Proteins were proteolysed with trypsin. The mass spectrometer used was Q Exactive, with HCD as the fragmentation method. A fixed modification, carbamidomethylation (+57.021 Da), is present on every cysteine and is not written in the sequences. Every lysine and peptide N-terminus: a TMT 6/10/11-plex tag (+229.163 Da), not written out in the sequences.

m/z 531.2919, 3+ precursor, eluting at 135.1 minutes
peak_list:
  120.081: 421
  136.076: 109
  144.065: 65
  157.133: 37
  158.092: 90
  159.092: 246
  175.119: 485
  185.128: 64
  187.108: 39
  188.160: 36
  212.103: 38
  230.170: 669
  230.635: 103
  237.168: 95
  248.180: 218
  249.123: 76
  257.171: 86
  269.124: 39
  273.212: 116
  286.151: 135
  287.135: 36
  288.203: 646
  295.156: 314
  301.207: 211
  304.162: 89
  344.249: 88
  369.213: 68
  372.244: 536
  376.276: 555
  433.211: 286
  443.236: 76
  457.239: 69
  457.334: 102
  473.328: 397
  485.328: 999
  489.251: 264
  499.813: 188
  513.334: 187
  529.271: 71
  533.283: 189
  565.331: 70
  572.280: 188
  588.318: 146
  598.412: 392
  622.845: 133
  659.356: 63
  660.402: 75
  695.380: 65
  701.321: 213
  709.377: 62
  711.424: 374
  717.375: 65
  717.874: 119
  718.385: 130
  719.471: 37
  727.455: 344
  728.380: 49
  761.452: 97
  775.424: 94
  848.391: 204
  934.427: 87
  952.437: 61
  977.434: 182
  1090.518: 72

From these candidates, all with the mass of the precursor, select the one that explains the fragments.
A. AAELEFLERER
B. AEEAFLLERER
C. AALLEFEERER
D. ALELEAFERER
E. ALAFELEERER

Result: C, AALLEFEERER. The matched b and y ions number 7 for A, 6 for B, 11 for C, 6 for D and 8 for E.

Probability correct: 0.99
Labelled peaks: 120.081 imm F | 157.133 internal AL-CO | 158.092 y1-NH3 | 175.119 y1 | 185.128 internal AL | 230.170 tag ion | 230.635 y3++ | 273.212 a1 | 286.151 y2-H2O | 287.135 y2-NH3 | 295.156 y4++ | 301.207 b1 | 304.162 y2 | 344.249 a2 | 372.244 b2 | 433.211 y6++ | 443.236 y3-NH3 | 457.334 a3 | 485.328 b3 | 572.280 y4-NH3 | 598.412 b4 | 701.321 y5-NH3 | 709.377 b10++ | 727.455 b5 | 848.391 y6-NH3 | 977.434 y7-NH3 | 1090.518 y8-NH3